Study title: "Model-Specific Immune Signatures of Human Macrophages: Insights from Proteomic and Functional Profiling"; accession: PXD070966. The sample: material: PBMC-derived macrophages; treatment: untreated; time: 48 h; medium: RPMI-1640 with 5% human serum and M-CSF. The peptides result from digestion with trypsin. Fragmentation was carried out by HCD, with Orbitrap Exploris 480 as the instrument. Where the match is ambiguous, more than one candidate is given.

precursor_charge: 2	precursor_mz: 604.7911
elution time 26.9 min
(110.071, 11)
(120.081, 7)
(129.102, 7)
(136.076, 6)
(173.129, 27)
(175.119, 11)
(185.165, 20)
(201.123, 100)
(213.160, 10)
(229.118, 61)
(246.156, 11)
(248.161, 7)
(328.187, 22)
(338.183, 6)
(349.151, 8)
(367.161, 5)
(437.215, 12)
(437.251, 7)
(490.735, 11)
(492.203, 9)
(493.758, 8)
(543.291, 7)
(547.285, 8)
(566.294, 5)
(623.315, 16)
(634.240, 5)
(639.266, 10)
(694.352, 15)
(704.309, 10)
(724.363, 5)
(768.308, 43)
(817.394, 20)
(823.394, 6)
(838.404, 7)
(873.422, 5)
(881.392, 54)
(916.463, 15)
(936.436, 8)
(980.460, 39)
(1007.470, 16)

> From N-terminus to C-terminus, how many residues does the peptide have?
It contains 10 residues.

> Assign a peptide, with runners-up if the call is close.
DIVIEM[Oxidation]EDTK
Conf.: 99%

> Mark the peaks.
129.102 (y1-H2O); 185.165 (internal-IV-CO); 201.123 (a2); 213.160 (internal-IV); 229.118 (b2); 248.161 (y2); 328.187 (b3); 490.735 (y8(2+)); 639.266 (y5); 704.309 (y6-CH4SO); 768.308 (y6); 817.394 (y7-CH4SO); 881.392 (y7); 916.463 (y8-CH4SO); 980.460 (y8)

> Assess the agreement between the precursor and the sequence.
Calculated m/z: 604.7894; error: +2.8 ppm.

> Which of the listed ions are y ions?
y2, y5, y6, y7 and y8.